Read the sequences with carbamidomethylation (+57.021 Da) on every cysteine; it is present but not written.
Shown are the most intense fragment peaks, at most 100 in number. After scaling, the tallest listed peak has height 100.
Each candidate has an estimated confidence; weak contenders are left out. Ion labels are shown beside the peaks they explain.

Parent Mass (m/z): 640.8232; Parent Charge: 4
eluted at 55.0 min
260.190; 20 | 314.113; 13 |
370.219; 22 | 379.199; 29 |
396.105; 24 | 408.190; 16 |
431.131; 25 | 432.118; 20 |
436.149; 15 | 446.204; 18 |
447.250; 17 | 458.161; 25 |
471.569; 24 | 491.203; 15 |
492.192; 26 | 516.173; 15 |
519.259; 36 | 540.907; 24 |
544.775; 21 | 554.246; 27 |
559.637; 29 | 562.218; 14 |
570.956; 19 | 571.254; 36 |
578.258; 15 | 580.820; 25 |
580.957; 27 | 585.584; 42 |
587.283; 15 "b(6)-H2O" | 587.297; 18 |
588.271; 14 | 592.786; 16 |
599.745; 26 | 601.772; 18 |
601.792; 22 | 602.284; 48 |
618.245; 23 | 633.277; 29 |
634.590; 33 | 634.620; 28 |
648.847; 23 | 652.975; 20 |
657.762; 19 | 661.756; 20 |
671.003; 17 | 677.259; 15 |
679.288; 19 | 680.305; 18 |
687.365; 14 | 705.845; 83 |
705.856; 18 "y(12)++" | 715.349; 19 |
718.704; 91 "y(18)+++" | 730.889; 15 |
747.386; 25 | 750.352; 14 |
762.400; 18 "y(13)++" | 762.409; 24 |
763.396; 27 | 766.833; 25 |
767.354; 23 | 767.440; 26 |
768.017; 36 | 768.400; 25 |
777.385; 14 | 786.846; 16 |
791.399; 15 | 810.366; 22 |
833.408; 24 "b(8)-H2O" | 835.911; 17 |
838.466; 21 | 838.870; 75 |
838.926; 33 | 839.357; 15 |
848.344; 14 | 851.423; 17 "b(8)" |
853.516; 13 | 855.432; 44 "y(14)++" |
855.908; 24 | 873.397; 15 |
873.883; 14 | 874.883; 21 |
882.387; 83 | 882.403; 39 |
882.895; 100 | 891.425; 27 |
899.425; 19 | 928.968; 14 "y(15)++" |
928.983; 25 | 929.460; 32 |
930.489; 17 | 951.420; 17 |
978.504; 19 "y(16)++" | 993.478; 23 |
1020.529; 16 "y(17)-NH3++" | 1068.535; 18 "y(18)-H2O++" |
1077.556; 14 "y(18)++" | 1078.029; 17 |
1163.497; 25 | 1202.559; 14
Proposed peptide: TTGFPTVFWLDENRAHDAELIK [probable]
Modifications: none | Source protein: Isocitrate dehydrogenase (NADP(+)) (NEF87_000071, A0ABY6HMJ4) | Position in protein: 483-504 | Species: Candidatus Lokiarchaeum | Neutral mass: 2559.264 Da

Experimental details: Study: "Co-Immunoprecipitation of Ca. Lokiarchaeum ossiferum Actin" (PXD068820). The sample derives from Candidatus Lokiarchaeum ossiferum. Conditions of this sample: material: formaldehyde-crosslinked cell lysate; treatment: IgG beads (control); extract: immunoprecipitation, on-bead digest. The proteins underwent trypsin digestion. Acquisition instrument: timsTOF HT.